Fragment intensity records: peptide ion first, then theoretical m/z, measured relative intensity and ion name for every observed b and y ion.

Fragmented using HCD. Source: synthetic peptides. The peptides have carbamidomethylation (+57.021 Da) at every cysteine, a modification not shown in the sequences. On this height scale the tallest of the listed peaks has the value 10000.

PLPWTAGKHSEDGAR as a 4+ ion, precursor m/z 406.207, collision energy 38
[
[1128.5392, 196] = y11+
[1027.4916, 532] = y10+
[956.4544, 818] = y9+
[899.4330, 233] = y8+
[771.3380, 5933] = y7+
[666.3610, 73] = b6+
[660.3226, 118] = b12++
[657.8129, 423] = y12++
[634.2791, 9219] = y6+
[595.3239, 120] = b5+
[564.7733, 1157] = y11++
[547.2471, 2144] = y5+
[514.2494, 1464] = y10++
[494.2762, 342] = b4+
[478.7309, 1232] = y9++
[471.2286, 153] = y13+++
[450.2201, 510] = y8++
[418.2045, 2891] = y4+
[386.1726, 4717] = y7++
[343.1687, 87] = y10+++
[308.1969, 548] = b3+
[303.1775, 10000] = y3+
[274.1272, 51] = y5++
[246.1561, 290] = y2+
[211.1441, 3777] = b2+
[175.1190, 3894] = y1+
]

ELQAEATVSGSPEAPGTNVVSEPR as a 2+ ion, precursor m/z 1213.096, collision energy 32
[
[1783.8821, 541] = y18+
[1682.8344, 751] = y17+
[1583.7660, 5317] = y16+
[1496.7340, 2930] = y15+
[1439.7125, 1556] = y14+
[1352.6804, 8091] = y13+
[1255.6277, 216] = y12+
[1126.5851, 2407] = y11+
[1073.5110, 212] = b11+
[1055.5480, 10000] = y10+
[958.4952, 283] = y9+
[929.4575, 175] = b9+
[842.4254, 279] = b8+
[800.4261, 754] = y7+
[743.3570, 935] = b7+
[686.3832, 743] = y6+
[676.8439, 242] = y13++
[642.3093, 1656] = b6+
[587.3148, 1554] = y5+
[571.2722, 1213] = b5+
[488.2463, 2175] = y4+
[442.2296, 1193] = b4+
[401.2143, 556] = y3+
[371.1925, 1880] = b3+
[272.1717, 6274] = y2+
[243.1339, 195] = b2+
[175.1190, 239] = y1+
]

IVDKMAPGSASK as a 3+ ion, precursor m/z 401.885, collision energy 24
[
[876.4608, 126] = y9+
[748.3658, 1880] = y8+
[658.3593, 1174] = b6+
[617.3253, 1952] = y7+
[587.3221, 197] = b5+
[546.2882, 8481] = y6+
[545.7817, 8140] = y11++
[496.2475, 6816] = y10++
[456.2816, 180] = b4+
[450.2364, 338] = b9++
[449.2354, 1882] = y5+
[438.7340, 1605] = y9++
[392.2140, 468] = y4+
[329.6833, 439] = b6++
[328.1867, 149] = b3+
[305.1819, 232] = y3+
[273.6477, 3340] = y6++
[234.1448, 302] = y2+
[225.1214, 246] = y5++
[213.1598, 1292] = b2+
[147.1128, 10000] = y1+
]

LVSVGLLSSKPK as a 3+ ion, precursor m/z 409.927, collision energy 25
[
[928.5826, 314] = y9+
[829.5142, 5088] = y8+
[772.4927, 399] = y7+
[659.4086, 3650] = y6+
[569.3657, 467] = b6+
[557.8452, 2722] = y11++
[546.3246, 4844] = y5+
[508.3109, 10000] = y10++
[464.7949, 692] = y9++
[459.2926, 1205] = y4+
[456.2816, 500] = b5+
[415.2607, 2695] = y8++
[330.2080, 1091] = y6++
[273.6659, 287] = y5++
[244.1656, 1261] = y2+
[213.1598, 3245] = b2+
[147.1128, 627] = y1+
]

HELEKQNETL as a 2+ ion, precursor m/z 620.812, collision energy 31
[
[1103.5579, 1516] = y9+
[1008.4745, 1256] = b8+
[974.5153, 1934] = y8+
[879.4319, 869] = b7+
[861.4312, 957] = y7+
[765.3890, 1074] = b6+
[732.3887, 1000] = y6+
[637.3304, 1036] = b5+
[604.2937, 500] = y5+
[555.2647, 2739] = b9++
[509.2354, 4636] = b4+
[504.7409, 1650] = b8++
[380.1928, 2141] = b3+
[267.1088, 10000] = b2+
[233.1496, 3445] = y2+
[132.1019, 632] = y1+
]

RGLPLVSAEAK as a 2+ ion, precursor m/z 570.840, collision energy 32
[
[994.5680, 3438] = b10+
[984.5724, 290] = y10+
[923.5309, 10000] = b9+
[814.4669, 627] = y8+
[794.4883, 3135] = b8+
[723.4512, 1960] = b7+
[636.4191, 3340] = b6+
[537.3508, 2466] = b5+
[505.2617, 1737] = y5+
[462.2691, 269] = b9++
[424.2667, 60] = b4+
[418.2296, 781] = y4+
[397.7478, 275] = b8++
[362.2292, 938] = b7++
[347.1925, 813] = y3+
[327.2139, 837] = b3+
[318.7132, 663] = b6++
[269.1790, 52] = b5++
[218.1499, 7910] = y2+
[214.1299, 51] = b2+
[147.1128, 4080] = y1+
]

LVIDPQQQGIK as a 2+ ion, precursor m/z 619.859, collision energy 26
[
[1026.5579, 5923] = y9+
[913.4738, 4998] = y8+
[798.4468, 8232] = y7+
[513.7825, 2443] = y9++
[457.2405, 1251] = y8++
[441.2708, 1688] = b4+
[399.7271, 7642] = y7++
[326.2438, 811] = b3+
[317.2183, 760] = y3+
[260.1969, 428] = y2+
[213.1598, 10000] = b2+
[147.1128, 2847] = y1+
]